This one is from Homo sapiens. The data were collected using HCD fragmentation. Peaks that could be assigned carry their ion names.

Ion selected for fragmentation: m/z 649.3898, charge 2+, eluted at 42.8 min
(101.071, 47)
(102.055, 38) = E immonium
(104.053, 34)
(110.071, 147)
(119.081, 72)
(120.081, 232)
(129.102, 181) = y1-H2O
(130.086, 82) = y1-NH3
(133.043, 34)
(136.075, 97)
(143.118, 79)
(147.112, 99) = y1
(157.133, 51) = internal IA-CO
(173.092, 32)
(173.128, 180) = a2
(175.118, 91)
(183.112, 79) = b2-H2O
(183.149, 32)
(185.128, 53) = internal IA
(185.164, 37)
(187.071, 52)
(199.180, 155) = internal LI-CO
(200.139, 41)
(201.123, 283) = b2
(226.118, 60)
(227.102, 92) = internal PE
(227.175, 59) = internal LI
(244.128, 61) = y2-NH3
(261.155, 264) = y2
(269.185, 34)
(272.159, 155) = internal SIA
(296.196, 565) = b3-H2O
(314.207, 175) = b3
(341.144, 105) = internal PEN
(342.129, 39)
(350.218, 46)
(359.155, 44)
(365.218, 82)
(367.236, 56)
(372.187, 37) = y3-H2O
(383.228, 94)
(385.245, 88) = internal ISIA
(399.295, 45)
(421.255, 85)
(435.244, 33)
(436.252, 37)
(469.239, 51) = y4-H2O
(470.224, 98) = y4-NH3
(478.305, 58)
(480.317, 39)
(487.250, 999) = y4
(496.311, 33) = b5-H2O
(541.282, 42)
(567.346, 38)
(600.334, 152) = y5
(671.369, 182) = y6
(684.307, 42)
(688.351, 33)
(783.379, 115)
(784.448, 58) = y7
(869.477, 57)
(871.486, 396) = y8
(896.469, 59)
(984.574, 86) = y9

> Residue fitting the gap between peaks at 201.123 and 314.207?
The separation is 113.084, consistent with leucine or isoleucine (L/I) at residue mass 113.084.

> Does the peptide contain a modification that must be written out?
No, there is none to report.

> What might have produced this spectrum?
1. LSLISIALPENK, 99%

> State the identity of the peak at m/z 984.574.
The m/z 984.574 peak is y9, meaning the last 9 residues (ISIALPENK), charge 1+.